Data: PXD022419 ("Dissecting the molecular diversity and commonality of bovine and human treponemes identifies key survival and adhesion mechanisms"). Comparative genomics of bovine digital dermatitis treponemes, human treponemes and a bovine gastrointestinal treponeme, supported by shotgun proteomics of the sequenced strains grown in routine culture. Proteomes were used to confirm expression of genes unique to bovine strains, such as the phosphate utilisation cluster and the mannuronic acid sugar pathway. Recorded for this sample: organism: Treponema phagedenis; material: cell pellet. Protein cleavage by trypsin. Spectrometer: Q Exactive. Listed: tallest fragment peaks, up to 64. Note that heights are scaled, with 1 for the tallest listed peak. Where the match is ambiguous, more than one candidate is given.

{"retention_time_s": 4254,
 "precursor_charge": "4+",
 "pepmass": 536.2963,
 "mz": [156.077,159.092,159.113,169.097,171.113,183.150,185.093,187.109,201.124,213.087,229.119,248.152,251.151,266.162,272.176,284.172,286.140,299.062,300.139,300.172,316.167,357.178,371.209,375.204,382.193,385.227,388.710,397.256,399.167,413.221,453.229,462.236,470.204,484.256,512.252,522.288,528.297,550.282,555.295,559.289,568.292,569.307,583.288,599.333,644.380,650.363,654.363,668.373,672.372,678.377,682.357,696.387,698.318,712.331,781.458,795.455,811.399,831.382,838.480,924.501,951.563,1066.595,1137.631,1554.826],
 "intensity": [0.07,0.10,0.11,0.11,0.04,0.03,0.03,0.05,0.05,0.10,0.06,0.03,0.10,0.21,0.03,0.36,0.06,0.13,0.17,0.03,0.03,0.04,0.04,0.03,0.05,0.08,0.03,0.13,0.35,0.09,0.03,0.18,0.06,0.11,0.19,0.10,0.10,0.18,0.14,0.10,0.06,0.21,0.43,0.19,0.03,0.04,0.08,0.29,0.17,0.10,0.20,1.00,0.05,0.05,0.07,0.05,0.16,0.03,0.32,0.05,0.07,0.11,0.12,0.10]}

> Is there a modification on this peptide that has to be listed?
Negative.

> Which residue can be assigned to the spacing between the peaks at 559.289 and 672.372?
Subtraction gives 113.083, which matches the residue mass of leucine or isoleucine (L/I) (113.084).

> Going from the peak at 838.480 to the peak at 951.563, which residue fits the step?
The observed gap, 113.083, agrees with the residue mass of leucine or isoleucine (L/I), 113.084.

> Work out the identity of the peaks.
284.172: y(2)+ +HK
397.256: y(3)+ +L
569.307: y(5)+ +GD
668.373: y(6)+ +V
781.458: y(7)+ +I
838.480: y(8)+ +G
951.563: y(9)+ +L
1066.595: y(10)+ +D
1137.631: y(11)+ +A
462.236: b(4)+
559.289: b(5)+ +P
672.372: b(6)+ +I
266.162: y(2)-H2O+
650.363: y(6)-H2O+
654.363: b(6)-H2O+
644.380: a(6)+
286.140: int(VAD)
316.167: int(FAP)
357.178: int(ADLG)

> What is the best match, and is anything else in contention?
1. DKFAPIFSVADLGIVGDLHK (confidence 0.99)